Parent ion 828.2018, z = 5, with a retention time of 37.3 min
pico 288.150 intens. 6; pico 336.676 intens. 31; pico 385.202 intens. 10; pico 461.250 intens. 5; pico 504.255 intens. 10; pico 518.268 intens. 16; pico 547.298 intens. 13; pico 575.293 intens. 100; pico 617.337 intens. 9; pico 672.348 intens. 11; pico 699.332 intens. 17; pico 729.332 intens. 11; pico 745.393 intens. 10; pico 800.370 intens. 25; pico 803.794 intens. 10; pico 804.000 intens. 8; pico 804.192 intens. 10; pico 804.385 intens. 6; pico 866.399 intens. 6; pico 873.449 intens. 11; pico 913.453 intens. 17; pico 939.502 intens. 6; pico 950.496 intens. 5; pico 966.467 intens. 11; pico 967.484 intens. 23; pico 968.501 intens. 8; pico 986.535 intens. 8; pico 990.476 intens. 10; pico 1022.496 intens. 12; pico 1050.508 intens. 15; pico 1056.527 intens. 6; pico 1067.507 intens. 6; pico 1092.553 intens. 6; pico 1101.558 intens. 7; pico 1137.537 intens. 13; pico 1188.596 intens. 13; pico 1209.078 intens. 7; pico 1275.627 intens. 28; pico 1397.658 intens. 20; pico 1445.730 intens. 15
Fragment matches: no assignments
Peptide call: no confident match

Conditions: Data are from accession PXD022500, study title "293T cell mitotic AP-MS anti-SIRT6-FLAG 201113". The material is from Homo sapiens. Recorded for this sample: strain: HEK293T; material: cells; treatment: paclitaxel (mitotic arrest); time: mitosis; medium: DMEM with 10% fetal bovine serum; extract: anti-FLAG immunoprecipitation, in-gel digest. The digestion used trypsin. The instrument in this experiment was Q Exactive HF; ions were fragmented by HCD.